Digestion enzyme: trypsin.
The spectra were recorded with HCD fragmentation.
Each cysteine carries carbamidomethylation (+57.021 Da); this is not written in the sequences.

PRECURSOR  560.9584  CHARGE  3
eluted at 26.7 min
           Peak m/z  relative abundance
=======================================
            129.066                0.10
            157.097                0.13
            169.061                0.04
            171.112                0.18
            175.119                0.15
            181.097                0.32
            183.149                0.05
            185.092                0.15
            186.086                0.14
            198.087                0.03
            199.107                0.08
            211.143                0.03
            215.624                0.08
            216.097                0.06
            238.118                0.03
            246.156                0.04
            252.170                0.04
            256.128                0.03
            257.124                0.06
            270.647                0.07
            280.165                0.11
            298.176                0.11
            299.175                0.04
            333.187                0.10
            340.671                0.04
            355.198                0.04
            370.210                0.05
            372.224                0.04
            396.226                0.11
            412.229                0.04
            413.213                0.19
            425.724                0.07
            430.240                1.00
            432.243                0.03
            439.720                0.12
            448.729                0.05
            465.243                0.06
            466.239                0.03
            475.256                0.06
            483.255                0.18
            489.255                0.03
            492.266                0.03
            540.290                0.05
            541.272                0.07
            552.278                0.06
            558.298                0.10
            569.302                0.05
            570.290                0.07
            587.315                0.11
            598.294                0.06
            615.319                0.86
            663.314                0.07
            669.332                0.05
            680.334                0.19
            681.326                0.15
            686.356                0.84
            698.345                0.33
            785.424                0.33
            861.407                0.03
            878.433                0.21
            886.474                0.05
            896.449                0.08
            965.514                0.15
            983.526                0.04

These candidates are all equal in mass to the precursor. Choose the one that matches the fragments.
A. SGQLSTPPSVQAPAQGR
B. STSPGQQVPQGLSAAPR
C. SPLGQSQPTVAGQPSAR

It's C: SPLGQSQPTVAGQPSAR. Matched b and y ions stand at 1 for A, 1 for B and 19 for C.

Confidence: near certain, 99%
Annotation: 129.066 internal AG, 157.097 a2, 171.112 internal LG, 175.119 y1, 181.097 internal PT-H2O, 183.149 internal PL-CO, 185.092 b2, 186.086 internal GQ, 198.087 internal QS-H2O, 199.107 internal PT, 211.143 internal PL, 215.624 y4 2+, 216.097 internal QS, 238.118 internal PSA-H2O, 246.156 y2, 256.128 internal PSA, 257.124 internal AGQ, 270.647 y5-H2O 2+, 280.165 b3-H2O, 298.176 b3, 333.187 y3, 355.198 b4, 396.226 internal PLGQ, 412.229 y4-H2O, 413.213 y4-NH3, 430.240 y4, 465.243 b5-H2O, 483.255 b5, 492.266 y10 2+, 540.290 y5-H2O, 541.272 y5-NH3, 552.278 b6-H2O, 558.298 y5, 570.290 b6, 598.294 y6-NH3, 615.319 y6, 669.332 y7-NH3, 680.334 b7-H2O, 686.356 y7, 698.345 b7, 785.424 y8, 878.433 b9-H2O, 886.474 y9, 896.449 b9, 965.514 y10-H2O, 983.526 y10